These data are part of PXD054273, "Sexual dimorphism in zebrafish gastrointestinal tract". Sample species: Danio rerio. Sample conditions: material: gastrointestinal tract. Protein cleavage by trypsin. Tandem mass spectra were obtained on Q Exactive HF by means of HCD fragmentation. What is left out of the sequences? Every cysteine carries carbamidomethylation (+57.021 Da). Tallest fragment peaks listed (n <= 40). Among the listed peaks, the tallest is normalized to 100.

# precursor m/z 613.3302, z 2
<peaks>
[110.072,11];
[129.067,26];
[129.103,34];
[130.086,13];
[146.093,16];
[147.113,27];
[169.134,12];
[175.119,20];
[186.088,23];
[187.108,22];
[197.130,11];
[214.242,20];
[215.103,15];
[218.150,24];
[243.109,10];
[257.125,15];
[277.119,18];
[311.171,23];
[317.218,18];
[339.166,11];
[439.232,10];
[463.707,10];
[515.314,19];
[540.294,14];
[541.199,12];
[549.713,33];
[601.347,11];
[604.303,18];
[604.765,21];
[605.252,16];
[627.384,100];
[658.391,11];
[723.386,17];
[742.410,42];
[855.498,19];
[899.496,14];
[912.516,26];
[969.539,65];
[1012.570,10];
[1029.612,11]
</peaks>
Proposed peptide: AGQGGLDPNVVAK
Confidence: firm, 99%
Calculated monoisotopic mass: 1224.6463 Da; Share of listed intensity explained: 57%; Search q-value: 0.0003; Source protein: Poly [ADP-ribose] polymerase (parp142.2, A0A8M2BDY0); Stretches of unproven order: A1-G2, P8-V10
Fragment matches: 627.384 [y6], 969.539 [y10], 742.410 [y7], 129.103 [y1-H2O], 147.113 [y1], 129.067 [b2], 912.516 [y9], 218.150 [y2], 311.171 [int PNV], 186.088 [int GQ], 855.498 [y8], 317.218 [y3], 257.125 [b3], 540.294 [y11-H2O(2+)], 130.086 [y1-NH3], 243.109 [int GQG]